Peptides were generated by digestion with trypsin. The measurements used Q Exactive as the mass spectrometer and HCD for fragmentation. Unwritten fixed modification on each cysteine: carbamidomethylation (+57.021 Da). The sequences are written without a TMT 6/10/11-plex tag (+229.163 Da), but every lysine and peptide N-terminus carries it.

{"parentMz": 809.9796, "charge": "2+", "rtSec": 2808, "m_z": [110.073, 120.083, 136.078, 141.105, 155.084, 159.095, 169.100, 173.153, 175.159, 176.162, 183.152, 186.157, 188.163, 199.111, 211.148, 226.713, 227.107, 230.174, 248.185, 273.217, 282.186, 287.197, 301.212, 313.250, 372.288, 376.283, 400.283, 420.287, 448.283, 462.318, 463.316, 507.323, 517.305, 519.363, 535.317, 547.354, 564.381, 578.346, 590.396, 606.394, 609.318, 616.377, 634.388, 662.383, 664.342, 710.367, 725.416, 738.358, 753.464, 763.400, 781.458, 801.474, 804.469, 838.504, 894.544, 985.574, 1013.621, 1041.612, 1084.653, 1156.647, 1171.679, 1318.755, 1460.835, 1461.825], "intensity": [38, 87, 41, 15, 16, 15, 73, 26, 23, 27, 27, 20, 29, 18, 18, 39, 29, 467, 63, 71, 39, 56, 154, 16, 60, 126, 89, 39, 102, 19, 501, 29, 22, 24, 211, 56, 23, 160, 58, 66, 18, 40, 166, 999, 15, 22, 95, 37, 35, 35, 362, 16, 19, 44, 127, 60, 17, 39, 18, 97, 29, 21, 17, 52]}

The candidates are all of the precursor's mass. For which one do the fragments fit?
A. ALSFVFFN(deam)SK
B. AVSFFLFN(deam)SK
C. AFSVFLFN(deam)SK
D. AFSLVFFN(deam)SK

Pick C, AFSVFLFN(deam)SK. Totals of matched b and y ions: 9 for A, 14 for B, 17 for C and 13 for D.

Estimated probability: 99%
Ions assigned:
- 376.283: y1
- 463.316: y2
- 578.346: y3
- 725.416: y4
- 838.504: y5
- 985.574: y6
- 1084.653: y7
- 1171.679: y8
- 1318.755: y9
- 301.212: b1
- 448.283: b2
- 535.317: b3
- 634.388: b4
- 781.458: b5
- 894.544: b6
- 1041.612: b7
- 1156.647: b8
- 517.305: b3-H2O
- 616.377: b4-H2O
- 273.217: a1
- 420.287: a2
- 507.323: a3
- 606.394: a4
- 753.464: a5
- 1013.621: a7
- 801.474: precursor-NH3^2+
- 120.083: immonium F
- 230.174: tag ion